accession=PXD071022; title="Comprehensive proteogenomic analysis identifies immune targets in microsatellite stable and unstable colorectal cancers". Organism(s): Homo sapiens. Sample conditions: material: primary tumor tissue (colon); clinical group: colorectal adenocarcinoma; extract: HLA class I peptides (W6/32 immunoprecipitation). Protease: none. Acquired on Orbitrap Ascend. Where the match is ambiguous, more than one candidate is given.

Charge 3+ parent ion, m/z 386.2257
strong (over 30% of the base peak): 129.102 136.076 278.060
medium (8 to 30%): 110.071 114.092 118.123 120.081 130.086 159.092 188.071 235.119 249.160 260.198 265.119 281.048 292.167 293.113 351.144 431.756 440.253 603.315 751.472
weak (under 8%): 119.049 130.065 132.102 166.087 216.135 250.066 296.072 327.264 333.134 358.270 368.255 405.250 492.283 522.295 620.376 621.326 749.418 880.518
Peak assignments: y(1) at 132.10 | y(2) at 260.20 | y(6) at 751.47 | y(7) at 880.52 | y(8)++ at 522.30 | b(5) at 621.33 | y(1)-H2O at 114.09 | y(3)-H2O at 405.25 | y(7)-H2O++ at 431.76 | b(5)-H2O at 603.32 | a(2) at 249.16 | internal SKLY at 492.28 | imm Y at 136.08
Candidate: LYESKLYKI
Reliability: 0.99
Not ruled out: none found
Modified residues: none | Elemental formula: C56H89N11O15 | Calculated mass: 1155.6540 Da | Precursor error: +1.1 ppm | Backbone bonds with an ion: 6 of 8 | Source protein: Casein kinase I isoform alpha (CSNK1A1, P48729) | Precursor neutral mass: 1155.655 Da | Stretches of unproven order: S4-K5, L6-Y7